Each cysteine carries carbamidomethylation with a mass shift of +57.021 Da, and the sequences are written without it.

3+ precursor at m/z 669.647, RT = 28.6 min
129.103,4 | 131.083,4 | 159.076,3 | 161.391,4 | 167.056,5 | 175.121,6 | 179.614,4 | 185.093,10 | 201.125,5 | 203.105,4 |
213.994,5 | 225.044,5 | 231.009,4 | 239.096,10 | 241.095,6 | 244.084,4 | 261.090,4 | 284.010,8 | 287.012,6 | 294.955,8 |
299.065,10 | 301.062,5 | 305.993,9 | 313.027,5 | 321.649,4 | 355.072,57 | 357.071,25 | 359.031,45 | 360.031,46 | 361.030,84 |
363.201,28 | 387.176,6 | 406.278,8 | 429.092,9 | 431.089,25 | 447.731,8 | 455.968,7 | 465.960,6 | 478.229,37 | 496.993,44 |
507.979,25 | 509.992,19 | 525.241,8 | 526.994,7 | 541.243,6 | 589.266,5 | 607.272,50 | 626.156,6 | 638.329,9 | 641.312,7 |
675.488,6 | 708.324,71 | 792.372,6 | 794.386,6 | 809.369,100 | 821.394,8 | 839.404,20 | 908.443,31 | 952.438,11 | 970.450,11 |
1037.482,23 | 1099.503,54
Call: GTSAAHLNSMEVTTEDTSR - secure
Mods: none
Monoisotopic mass: 2005.9011 Da
Matched intensity: 48%
Backbone bonds with an ion: 12 of 18
Protein's organism: Homo sapiens
Order not fixed by the main ion series: G1-T2, S3-H6, N8-S9, T17-S18
Fragment ions:
- a2, 131.083
- b2, 159.076
- y1, 175.121
- int TT-H2O, 185.093
- int VT, 201.125
- int TT, 203.105
- int ME, 261.090
- y3, 363.201
- y4, 478.229
- b6, 525.241
- b11-H2O++, 541.243
- y5-H2O, 589.266
- y5, 607.272
- b7, 638.329
- b13-H2O++, 641.312
- y6, 708.324
- y7, 809.369
- b9-H2O, 821.394
- b9, 839.404
- y8, 908.443
- b10-H2O, 952.438
- b10, 970.450
- y9, 1037.482
- b11, 1099.503

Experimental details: Sample from Homo sapiens. The digestion used trypsin. Fragmentation: HCD.